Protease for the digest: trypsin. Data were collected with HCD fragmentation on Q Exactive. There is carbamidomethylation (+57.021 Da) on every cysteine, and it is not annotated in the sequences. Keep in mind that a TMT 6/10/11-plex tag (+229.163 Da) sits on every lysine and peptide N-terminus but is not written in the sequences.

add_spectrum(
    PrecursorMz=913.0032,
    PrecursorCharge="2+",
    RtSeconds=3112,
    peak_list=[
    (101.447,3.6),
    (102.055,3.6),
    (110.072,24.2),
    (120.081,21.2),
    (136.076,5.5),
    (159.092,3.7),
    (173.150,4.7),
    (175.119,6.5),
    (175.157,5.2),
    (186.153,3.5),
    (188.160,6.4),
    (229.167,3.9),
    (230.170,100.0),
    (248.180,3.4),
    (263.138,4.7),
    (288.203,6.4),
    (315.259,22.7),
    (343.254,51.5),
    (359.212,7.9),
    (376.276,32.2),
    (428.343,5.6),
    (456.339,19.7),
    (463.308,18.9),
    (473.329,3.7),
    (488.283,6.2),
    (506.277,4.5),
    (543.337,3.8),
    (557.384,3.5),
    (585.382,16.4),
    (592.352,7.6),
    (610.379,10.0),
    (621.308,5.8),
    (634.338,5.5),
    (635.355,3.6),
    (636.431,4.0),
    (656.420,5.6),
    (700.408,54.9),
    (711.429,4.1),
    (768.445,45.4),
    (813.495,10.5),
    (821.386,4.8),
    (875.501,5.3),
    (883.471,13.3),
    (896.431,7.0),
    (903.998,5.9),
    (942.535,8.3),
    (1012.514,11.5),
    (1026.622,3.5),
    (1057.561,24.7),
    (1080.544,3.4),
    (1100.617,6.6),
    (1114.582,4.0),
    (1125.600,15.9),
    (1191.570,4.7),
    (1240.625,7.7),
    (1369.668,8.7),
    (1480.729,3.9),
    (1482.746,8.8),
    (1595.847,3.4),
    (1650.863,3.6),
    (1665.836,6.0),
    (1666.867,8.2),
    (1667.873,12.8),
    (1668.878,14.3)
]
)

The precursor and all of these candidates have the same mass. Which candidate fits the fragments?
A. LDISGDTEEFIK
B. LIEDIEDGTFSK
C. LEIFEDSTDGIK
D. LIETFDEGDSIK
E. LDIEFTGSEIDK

Answer: B
Count the b and y ions that match: 4 for A, 19 for B, 5 for C, 7 for D and 5 for E.

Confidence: very strong
Assigned peaks: 102.055 imm(E), 120.081 imm(F), 230.170 intact tag, 315.259 a1, 343.254 b1, 376.276 y1, 428.343 a2, 456.339 b2, 463.308 y2, 557.384 a3, 585.382 b3, 610.379 y3, 700.408 b4, 711.429 y4, 768.445 y5, 813.495 b5, 883.471 y6, 903.998 p-H2O 2+, 942.535 b6, 1012.514 y7, 1057.561 b7, 1114.582 b8, 1125.600 y8, 1240.625 y9, 1369.668 y10, 1482.746 y11